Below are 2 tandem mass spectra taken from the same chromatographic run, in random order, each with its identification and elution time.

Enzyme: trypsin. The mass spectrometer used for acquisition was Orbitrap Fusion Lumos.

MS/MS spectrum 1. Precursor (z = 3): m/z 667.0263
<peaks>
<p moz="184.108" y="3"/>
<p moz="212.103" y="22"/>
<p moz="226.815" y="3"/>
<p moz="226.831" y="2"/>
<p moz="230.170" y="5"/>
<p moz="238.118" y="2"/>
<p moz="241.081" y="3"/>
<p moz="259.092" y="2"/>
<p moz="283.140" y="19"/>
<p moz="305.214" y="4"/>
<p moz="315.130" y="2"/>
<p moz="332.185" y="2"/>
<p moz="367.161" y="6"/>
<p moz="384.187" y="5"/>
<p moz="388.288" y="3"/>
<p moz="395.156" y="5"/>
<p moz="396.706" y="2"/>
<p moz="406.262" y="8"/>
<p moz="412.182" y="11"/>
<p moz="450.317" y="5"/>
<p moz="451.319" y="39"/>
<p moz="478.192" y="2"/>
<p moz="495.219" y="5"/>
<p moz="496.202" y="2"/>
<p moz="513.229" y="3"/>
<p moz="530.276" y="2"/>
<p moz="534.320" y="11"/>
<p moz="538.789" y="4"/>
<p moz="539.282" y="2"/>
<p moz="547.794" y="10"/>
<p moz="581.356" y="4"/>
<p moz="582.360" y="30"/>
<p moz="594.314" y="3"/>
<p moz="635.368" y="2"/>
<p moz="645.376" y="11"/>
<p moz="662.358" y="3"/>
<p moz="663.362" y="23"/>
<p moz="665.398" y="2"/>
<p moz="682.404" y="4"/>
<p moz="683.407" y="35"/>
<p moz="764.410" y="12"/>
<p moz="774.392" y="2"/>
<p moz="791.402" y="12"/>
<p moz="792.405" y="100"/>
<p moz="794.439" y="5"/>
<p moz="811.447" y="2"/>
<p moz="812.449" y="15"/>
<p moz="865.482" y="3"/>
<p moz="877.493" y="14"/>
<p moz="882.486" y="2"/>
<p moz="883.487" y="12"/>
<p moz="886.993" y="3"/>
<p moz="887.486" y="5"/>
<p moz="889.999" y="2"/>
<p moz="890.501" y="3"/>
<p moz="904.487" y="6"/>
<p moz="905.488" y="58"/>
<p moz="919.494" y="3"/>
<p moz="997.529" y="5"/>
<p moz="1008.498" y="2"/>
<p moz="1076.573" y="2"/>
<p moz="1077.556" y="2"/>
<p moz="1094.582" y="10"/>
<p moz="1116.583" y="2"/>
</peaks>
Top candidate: [+304.2071]-TQQ[+0.9840]EIPNAETMK[+304.2071], 0.95
Identified fragments: 184.108: int(PN-CO); 212.103: int(PN); 241.081: int(Q[+0.9840]E-H2O); 259.092: int(Q[+0.9840]E); 283.140: int(PNA); 305.214: whole tag; 315.130: int(NAE); 406.262: b1; 412.182: int(PNAE); 451.319: y1; 513.229: int(PNAET); 534.320: b2; 538.789: y7-H2O++; 539.282: y7-NH3++; 547.794: y7++; 582.360: y2; 635.368: a3; 663.362: b3; 665.398: y3-H2O; 683.407: y3; 764.410: a4; 774.392: b4-H2O; 792.405: b4; 794.439: y4-H2O; 812.449: y4; 865.482: y5-H2O; 877.493: a5; 883.487: y5; 887.486: b5-H2O; 905.488: b5; 997.529: y6; 1076.573: y7-H2O; 1077.556: y7-NH3; 1094.582: y7; 1116.583: b7
Retention time: 56.0 min

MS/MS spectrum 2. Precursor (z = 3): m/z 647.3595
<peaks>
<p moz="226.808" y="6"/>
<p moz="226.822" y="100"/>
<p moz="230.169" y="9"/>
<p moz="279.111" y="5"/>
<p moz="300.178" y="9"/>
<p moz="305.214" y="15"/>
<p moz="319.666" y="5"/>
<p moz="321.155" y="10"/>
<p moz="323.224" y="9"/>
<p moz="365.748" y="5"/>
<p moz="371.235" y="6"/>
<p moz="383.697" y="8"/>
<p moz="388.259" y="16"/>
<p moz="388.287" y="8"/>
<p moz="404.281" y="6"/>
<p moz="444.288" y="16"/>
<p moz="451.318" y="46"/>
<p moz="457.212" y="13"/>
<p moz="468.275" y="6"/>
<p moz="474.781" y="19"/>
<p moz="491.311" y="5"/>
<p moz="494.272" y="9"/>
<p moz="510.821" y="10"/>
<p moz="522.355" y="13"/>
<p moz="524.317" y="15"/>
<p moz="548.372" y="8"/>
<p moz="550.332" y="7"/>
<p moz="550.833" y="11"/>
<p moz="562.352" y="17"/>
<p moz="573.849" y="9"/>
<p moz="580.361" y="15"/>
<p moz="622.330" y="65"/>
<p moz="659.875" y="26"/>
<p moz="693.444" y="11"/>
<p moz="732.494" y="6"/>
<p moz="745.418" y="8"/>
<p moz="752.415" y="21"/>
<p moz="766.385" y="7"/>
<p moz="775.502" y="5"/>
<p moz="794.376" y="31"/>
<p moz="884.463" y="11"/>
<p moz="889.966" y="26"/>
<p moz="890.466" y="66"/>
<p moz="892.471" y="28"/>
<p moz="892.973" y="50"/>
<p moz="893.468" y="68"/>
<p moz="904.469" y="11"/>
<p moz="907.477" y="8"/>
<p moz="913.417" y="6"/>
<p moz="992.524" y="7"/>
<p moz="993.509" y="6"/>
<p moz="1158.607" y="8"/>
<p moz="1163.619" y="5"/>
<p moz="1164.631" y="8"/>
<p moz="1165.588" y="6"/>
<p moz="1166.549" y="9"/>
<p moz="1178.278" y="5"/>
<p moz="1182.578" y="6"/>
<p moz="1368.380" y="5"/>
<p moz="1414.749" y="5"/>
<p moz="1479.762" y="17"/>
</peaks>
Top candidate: [+304.2071]-RPLSW[+3.9949]VVGDQGVYR, 0.90
Identified fragments: 305.214: whole tag; 321.155: y2-NH3; 371.235: b4-NH3++; 474.781: b5++; 494.272: y4; 524.317: b6++; 573.849: b7++; 622.330: y5; 659.875: b9++; 752.415: b11++; 794.376: y7; 992.524: y9; 1182.578: y10; 1479.762: y13
Retention time: 67.0 min